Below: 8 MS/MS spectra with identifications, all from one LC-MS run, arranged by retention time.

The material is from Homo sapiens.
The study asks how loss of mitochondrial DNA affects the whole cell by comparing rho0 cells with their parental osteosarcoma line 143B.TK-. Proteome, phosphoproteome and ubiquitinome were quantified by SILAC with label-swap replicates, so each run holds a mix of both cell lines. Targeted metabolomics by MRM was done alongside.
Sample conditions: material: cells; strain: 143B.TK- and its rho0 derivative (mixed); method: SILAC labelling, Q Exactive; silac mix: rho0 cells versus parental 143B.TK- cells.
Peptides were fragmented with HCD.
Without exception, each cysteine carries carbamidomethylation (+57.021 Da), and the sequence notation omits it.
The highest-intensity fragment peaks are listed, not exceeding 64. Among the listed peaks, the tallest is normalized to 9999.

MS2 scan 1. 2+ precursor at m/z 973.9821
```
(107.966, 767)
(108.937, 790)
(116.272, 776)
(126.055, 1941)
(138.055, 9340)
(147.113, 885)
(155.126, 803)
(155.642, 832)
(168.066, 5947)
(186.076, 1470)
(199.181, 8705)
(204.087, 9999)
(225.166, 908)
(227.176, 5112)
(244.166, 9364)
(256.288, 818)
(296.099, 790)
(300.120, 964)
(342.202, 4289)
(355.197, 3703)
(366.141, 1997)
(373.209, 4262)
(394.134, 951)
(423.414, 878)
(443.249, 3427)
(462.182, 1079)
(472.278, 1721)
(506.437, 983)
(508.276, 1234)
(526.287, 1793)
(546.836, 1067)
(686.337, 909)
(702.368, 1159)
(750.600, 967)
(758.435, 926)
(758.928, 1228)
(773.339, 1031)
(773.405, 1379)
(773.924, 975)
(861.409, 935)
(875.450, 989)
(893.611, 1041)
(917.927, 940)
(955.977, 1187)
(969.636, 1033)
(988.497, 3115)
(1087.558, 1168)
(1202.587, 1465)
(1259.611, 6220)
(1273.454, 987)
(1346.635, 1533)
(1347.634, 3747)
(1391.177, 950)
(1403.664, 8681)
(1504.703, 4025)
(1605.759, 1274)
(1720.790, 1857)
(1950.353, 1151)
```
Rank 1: IIDTTGSGDVNTATEVEPK [99%]
Elemental formula: C81H135N21O34 | Source protein: Tripeptidyl-peptidase 2 (TPP2, P29144) | Protein positions: 67-85 | Protein's organism: Homo sapiens | Residues the ladder does not order: G6-S7, N11-T12
Fragment matches: {"147.11": "y1", "199.18": "a2", "227.18": "b2", "244.17": "y2", "342.20": "b3", "355.20": "y3-H2O", "373.21": "y3", "443.25": "b4", "472.28": "y4", "526.29": "b5-H2O", "702.37": "y6", "773.41": "y7", "988.50": "y9", "1087.56": "y10", "1202.59": "y11", "1259.61": "y12", "1346.64": "b14", "1403.66": "y14", "1504.70": "y15", "1605.76": "y16", "1720.79": "y17"}

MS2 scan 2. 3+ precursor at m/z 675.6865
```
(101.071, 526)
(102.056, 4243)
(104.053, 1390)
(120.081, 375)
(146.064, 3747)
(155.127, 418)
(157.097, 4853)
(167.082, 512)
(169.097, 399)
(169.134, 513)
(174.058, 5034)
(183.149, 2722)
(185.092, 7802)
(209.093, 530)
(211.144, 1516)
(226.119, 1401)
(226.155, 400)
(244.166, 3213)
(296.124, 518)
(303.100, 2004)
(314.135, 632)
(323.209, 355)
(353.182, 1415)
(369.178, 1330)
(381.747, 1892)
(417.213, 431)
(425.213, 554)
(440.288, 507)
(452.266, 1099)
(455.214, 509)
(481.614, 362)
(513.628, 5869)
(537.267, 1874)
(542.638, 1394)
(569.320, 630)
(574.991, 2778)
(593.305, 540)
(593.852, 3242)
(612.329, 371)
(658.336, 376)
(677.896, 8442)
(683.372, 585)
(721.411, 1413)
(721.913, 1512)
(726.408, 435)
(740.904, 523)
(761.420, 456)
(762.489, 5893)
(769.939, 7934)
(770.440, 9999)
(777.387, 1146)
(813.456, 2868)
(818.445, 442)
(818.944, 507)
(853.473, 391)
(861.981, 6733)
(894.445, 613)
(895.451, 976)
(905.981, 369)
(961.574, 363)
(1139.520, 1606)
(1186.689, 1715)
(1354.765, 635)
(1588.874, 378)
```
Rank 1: [+42.0106]-MEPSPSPAPQAQPPKPVPK [99%]
Elemental formula: C91H145N23O27S | Source protein: Arf-GAP with Rho-GAP domain, ANK repeat and PH domain-containing protein 3 (ARAP3, Q8WWN8) | Protein positions: 79-97 | Protein's organism: Homo sapiens | Residues the ladder does not order: P7-A8, P9-Q10, A11-Q12, P13-K15, P16-V17, P18-K19
Fragment matches: {"101.07": "imm(Q)", "102.06": "imm(E)", "104.05": "imm(M)", "146.06": "a1", "157.10": "internal PS-CO", "167.08": "internal PS-H2O", "169.10": "internal PA", "174.06": "b1", "185.09": "internal PS", "226.12": "internal PQ", "226.16": "y2-H2O", "244.17": "y2", "296.12": "internal EPS-H2O", "303.10": "b2", "314.14": "internal EPS", "323.21": "internal PPK", "353.18": "internal PSPA", "369.18": "internal PSPS", "381.75": "y7 2+", "425.21": "internal PQAQ", "440.29": "y4", "537.27": "internal PSPSPA", "542.64": "y16 3+", "574.99": "y17 3+", "593.31": "internal PAPQAQ", "593.85": "y11 2+", "677.90": "y13 2+", "721.41": "y14 2+", "721.91": "y14 2+ M+1", "761.42": "y15-NH3 2+", "762.49": "y7", "769.94": "y15 2+", "770.44": "y15 2+ M+1", "813.46": "y16 2+", "853.47": "y17-NH3 2+", "861.98": "y17 2+", "961.57": "y9", "1186.69": "y11"}

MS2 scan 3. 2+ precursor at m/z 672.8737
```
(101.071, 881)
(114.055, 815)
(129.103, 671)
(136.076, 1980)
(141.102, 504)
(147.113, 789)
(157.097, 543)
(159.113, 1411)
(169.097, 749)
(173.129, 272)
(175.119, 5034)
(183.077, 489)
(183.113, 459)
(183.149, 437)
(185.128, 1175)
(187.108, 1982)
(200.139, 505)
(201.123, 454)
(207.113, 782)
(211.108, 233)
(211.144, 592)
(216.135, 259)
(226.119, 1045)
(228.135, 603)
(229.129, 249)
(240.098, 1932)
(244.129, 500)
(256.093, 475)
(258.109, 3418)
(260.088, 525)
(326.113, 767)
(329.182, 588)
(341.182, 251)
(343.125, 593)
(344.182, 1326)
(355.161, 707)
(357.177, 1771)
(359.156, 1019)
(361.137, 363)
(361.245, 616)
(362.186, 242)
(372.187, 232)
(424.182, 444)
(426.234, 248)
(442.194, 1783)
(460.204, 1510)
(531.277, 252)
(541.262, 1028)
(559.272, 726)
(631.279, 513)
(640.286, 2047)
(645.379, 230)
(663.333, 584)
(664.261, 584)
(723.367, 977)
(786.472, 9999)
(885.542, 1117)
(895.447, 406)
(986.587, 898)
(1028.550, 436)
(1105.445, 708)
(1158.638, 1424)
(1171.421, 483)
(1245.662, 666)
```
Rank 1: VSGDTVPQSILTK [99%]
Elemental formula: C58H101N15O21 | Source protein: Programmed cell death 6-interacting protein (PDCD6IP, Q8WUM4) | Protein positions: 408-420 | Protein's organism: Homo sapiens | Residues the ladder does not order: P7-I10, L11-T12
Fragment matches: {"101.07": "imm(Q)", "129.10": "y1-H2O", "147.11": "y1", "159.11": "a2", "169.10": "b2-H2O", "173.13": "internal TV-CO", "183.11": "internal TV-H2O", "187.11": "b2", "201.12": "internal TV", "216.14": "a3", "226.12": "b3-H2O", "244.13": "b3", "260.09": "internal SGD", "329.18": "internal QSI", "359.16": "b4", "361.14": "internal SGDT", "361.25": "y3", "426.23": "internal TVPQ", "442.19": "b5-H2O", "460.20": "b5", "531.28": "a6", "541.26": "b6-H2O", "559.27": "b6", "786.47": "y7", "885.54": "y8", "986.59": "y9", "1158.64": "y11", "1245.66": "y12"}

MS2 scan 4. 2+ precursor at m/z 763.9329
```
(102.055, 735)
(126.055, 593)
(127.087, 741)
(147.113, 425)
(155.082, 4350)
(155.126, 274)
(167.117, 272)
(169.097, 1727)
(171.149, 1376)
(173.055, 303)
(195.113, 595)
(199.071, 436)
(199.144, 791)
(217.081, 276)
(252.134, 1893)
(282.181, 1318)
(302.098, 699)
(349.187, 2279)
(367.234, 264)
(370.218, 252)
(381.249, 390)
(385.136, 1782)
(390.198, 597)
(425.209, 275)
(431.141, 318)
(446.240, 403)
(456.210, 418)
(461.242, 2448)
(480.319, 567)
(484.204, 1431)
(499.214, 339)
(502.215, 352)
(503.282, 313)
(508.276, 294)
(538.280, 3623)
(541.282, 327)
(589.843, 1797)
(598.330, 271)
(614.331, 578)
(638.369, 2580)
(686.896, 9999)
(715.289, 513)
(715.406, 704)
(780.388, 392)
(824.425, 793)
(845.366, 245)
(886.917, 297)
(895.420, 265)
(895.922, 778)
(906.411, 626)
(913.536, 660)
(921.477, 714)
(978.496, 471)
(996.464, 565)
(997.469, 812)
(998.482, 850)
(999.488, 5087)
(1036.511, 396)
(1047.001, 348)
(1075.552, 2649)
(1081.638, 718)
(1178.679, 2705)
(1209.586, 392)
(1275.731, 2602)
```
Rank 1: PGPPPPAPTLVINEK [99%]
Elemental formula: C71H115N17O20 | Source protein: DNA-directed RNA polymerase III subunit RPC3 (POLR3C, Q9BUI4) | Protein positions: 171-185 | Protein's organism: Homo sapiens | Residues the ladder does not order: P6-A7, P8-V11, N13-E14
Fragment matches: {"102.06": "imm(E)", "127.09": "a2", "147.11": "y1", "155.08": "b2", "167.12": "internal PP-CO", "169.10": "internal PA", "195.11": "internal PP", "252.13": "b3", "349.19": "b4", "390.20": "y3", "446.24": "b5", "503.28": "y4", "589.84": "y11 2+", "614.33": "b7", "638.37": "y12 2+", "686.90": "y13 2+", "715.41": "y14 2+", "913.54": "y8", "1178.68": "y11", "1275.73": "y12"}

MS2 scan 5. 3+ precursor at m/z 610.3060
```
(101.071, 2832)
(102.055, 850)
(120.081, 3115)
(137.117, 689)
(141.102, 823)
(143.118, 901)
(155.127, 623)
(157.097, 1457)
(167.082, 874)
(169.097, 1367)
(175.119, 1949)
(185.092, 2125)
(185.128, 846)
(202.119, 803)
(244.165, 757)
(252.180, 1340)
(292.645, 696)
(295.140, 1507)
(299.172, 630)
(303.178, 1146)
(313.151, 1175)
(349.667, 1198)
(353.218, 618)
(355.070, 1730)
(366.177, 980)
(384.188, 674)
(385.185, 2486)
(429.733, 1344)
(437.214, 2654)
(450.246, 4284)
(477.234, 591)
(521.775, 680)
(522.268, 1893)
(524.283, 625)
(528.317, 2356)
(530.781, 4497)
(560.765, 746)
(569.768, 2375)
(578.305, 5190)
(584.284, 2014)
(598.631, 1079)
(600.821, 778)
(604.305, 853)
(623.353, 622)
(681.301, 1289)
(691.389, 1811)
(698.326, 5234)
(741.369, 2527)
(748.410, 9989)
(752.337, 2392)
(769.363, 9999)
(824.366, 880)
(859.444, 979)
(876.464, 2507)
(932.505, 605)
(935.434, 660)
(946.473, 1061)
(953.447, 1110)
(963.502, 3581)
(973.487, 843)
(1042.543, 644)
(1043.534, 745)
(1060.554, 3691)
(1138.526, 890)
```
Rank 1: PPGNAFNAPSQGLQFQR [99%]
Elemental formula: C81H121N25O24 | Source protein: Pre-mRNA cleavage complex 2 protein Pcf11 (PCF11, O94913) | Protein positions: 1138-1154 | Protein's organism: Homo sapiens | Residues the ladder does not order: P1-N4
Fragment matches: {"101.07": "imm(Q)", "120.08": "imm(F)", "141.10": "internal AP-CO", "157.10": "internal PS-CO", "167.08": "internal PS-H2O", "169.10": "internal AP", "175.12": "y1", "185.09": "internal PS", "295.14": "internal PSQ-H2O", "299.17": "internal QGL", "303.18": "y2", "313.15": "internal PSQ", "366.18": "b4", "384.19": "internal APSQ", "437.21": "b5", "450.25": "y3", "521.78": "y9-H2O 2+", "522.27": "y9-NH3 2+", "530.78": "y9 2+", "578.31": "y4", "584.28": "b6", "604.31": "precursor-H2O 3+", "681.30": "b7-NH3", "691.39": "y5", "698.33": "b7", "741.37": "a8", "748.41": "y6", "752.34": "b8-NH3", "769.36": "b8", "859.44": "y7-NH3", "876.46": "y7", "935.43": "b10-H2O", "946.47": "y8-NH3", "953.45": "b10", "963.50": "y8", "1042.54": "y9-H2O", "1043.53": "y9-NH3", "1060.55": "y9", "1138.53": "b12"}

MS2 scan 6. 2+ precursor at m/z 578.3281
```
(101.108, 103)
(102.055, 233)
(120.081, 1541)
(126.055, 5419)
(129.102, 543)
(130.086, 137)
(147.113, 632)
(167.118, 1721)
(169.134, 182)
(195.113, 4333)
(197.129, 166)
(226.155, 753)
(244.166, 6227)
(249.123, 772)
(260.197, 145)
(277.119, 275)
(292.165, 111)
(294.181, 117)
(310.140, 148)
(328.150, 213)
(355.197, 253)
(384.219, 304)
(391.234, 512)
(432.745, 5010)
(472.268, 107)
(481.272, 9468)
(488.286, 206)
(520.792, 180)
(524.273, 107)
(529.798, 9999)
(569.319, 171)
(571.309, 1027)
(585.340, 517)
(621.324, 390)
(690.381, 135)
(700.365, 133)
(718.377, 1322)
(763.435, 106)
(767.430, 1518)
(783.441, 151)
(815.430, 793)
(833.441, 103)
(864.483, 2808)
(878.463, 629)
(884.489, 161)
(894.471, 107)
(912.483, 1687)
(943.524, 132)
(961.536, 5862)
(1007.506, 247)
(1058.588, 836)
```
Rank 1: PPPPPVPTEPK [90%]
Elemental formula: C55H86N12O15 | Source protein: Splicing factor 3A subunit 1 (SF3A1, Q15459) | Protein positions: 10-20 | Protein's organism: Homo sapiens | Residues the ladder does not order: P5-V6, P7-T8
Fragment matches: {"101.11": "imm(K)", "102.06": "imm(E)", "129.10": "y1-H2O", "130.09": "y1-NH3", "147.11": "y1", "167.12": "a2", "169.13": "internal PV-CO", "195.11": "b2", "197.13": "internal PV", "226.16": "y2-H2O", "244.17": "y2", "292.17": "b3", "294.18": "internal PPV", "310.14": "internal PTE-H2O", "328.15": "internal PTE", "355.20": "y3-H2O", "384.22": "y7 2+", "391.23": "internal PPPV", "432.75": "y8 2+", "472.27": "y9-H2O 2+", "481.27": "y9 2+", "488.29": "internal PPPPV", "520.79": "y10-H2O 2+", "524.27": "internal PVPTE", "529.80": "y10 2+", "569.32": "precursor-H2O 2+", "571.31": "y5", "585.34": "b6", "621.32": "internal PPVPTE", "767.43": "y7", "783.44": "b8", "864.48": "y8", "884.49": "a9", "894.47": "b9-H2O", "912.48": "b9", "943.52": "y9-H2O", "961.54": "y9", "1058.59": "y10"}

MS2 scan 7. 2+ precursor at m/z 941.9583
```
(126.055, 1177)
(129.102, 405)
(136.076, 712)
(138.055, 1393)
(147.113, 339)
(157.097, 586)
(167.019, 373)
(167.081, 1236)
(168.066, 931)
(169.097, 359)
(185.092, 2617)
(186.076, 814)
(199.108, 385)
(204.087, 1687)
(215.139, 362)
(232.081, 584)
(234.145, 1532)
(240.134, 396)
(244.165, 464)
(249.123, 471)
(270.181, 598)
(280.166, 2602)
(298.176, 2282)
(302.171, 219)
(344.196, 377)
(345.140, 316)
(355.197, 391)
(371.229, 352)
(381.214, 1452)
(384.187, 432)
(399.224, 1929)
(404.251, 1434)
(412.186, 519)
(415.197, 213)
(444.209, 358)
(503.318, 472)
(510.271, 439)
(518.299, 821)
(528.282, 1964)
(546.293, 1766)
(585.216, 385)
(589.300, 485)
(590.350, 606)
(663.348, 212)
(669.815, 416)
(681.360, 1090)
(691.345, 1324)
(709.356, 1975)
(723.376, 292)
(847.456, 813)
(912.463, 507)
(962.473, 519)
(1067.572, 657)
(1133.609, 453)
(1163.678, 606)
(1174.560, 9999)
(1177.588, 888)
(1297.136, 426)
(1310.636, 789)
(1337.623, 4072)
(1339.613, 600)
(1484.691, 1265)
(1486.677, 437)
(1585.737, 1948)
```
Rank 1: PSITFYPDDQESVGISK [99%]
Elemental formula: C84H127N19O30 | Source protein: Very large A-kinase anchor protein (CRYBG3, Q68DQ2) | Protein positions: 2178-2194 | Protein's organism: Homo sapiens | Residues the ladder does not order: P1-S2, P7-D8, Q10-E11, G14-I15
Fragment matches: {"129.10": "y1-H2O", "136.08": "imm(Y)", "147.11": "y1", "157.10": "a2", "167.08": "b2-H2O", "185.09": "b2", "215.14": "internal IT", "234.15": "y2", "249.12": "internal TF", "270.18": "a3", "280.17": "b3-H2O", "298.18": "b3", "302.17": "internal SIT", "345.14": "internal QES", "371.23": "a4", "381.21": "b4-H2O", "399.22": "b4", "404.25": "y4", "412.19": "internal TFY", "444.21": "internal QESV", "503.32": "y5", "518.30": "a5", "528.28": "b5-H2O", "546.29": "b5", "585.22": "internal PDDQE", "590.35": "y6", "681.36": "a6", "691.35": "b6-H2O", "709.36": "b6", "847.46": "y8", "962.47": "y9", "1174.56": "y11", "1337.62": "y12", "1484.69": "y13", "1585.74": "y14"}

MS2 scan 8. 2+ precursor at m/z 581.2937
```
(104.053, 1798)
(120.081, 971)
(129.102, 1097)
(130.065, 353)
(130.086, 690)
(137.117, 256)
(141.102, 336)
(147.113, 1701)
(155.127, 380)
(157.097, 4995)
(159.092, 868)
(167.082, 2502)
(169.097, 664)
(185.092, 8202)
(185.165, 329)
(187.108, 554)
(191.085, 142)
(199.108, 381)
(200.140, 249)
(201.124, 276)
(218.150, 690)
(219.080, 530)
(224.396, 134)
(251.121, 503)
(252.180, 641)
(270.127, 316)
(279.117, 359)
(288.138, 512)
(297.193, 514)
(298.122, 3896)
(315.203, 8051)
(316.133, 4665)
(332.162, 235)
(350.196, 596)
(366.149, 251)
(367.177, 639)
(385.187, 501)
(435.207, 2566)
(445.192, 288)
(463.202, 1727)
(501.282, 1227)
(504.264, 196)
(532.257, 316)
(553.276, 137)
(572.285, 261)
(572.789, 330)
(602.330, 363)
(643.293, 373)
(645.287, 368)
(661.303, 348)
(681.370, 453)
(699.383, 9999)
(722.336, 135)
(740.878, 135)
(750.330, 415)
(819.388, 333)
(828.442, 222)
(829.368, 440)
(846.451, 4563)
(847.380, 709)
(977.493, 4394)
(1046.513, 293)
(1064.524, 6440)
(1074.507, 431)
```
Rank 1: PSMFPTWPAK [99%]
Elemental formula: C56H80N12O13S | Residues the ladder does not order: none
Fragment matches: {"104.05": "imm(M)", "120.08": "imm(F)", "129.10": "y1-H2O", "130.09": "y1-NH3", "141.10": "internal PA-CO", "147.11": "y1", "157.10": "a2", "159.09": "imm(W)", "167.08": "b2-H2O", "169.10": "internal PA", "185.09": "b2", "191.09": "internal SM-CO", "199.11": "internal PT", "200.14": "y2-H2O", "201.12": "y2-NH3", "218.15": "y2", "219.08": "internal SM", "251.12": "internal MF-CO", "279.12": "internal MF", "288.14": "a3", "297.19": "y3-H2O", "298.12": "b3-H2O", "315.20": "y3", "316.13": "b3", "350.20": "y6 2+", "366.15": "internal SMF", "367.18": "internal PTW-H2O", "385.19": "internal PTW", "435.21": "a4", "445.19": "b4-H2O", "463.20": "b4", "501.28": "y4", "532.26": "internal FPTW", "553.28": "internal PTWPA", "572.29": "precursor-H2O 2+", "572.79": "precursor-H2O 2+ M+1", "602.33": "y5", "643.29": "b6-H2O", "661.30": "b6", "681.37": "y6-H2O", "699.38": "y6", "819.39": "a7", "828.44": "y7-H2O", "829.37": "b7-H2O", "846.45": "y7", "847.38": "b7", "977.49": "y8", "1046.51": "y9-H2O", "1064.52": "y9"}